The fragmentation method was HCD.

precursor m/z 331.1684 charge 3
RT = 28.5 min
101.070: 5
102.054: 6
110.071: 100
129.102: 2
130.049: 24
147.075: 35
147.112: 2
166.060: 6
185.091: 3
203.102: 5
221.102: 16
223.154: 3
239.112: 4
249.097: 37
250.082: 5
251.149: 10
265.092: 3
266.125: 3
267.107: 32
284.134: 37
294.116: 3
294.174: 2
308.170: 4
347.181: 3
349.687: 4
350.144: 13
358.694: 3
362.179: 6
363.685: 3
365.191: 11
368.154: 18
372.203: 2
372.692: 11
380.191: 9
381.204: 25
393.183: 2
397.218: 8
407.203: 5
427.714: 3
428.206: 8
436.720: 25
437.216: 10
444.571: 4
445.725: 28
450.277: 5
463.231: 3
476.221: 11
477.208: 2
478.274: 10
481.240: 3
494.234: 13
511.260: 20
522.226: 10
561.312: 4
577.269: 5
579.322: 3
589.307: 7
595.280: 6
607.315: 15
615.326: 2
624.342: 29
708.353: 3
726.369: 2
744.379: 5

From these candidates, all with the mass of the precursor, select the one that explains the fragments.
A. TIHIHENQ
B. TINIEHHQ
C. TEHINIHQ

Choice C (TEHINIHQ). A count of matched b and y ions gives 2 for A, 3 for B and 10 for C.

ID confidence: 99%
Assignments:
ion	m/z
imm Q	101.070
imm E	102.054
imm H	110.071
y1-NH3+	130.049
y1+	147.075
a2+	203.102
internal HI-CO	223.154
internal HI	251.149
y2-H2O+	266.125
y2-NH3+	267.107
y2+	284.134
b3-H2O+	350.144
internal HIN	365.191
b3+	368.154
y6-NH3++	372.692
y3-NH3+	380.191
y6++	381.204
y3+	397.218
y7-H2O++	436.720
y7-NH3++	437.216
y7++	445.725
b4-H2O+	463.231
internal HINI	478.274
b4+	481.240
y4-NH3+	494.234
y4+	511.260
b5-H2O+	577.269
b5+	595.280
y5-NH3+	607.315
y5+	624.342
y6-NH3+	744.379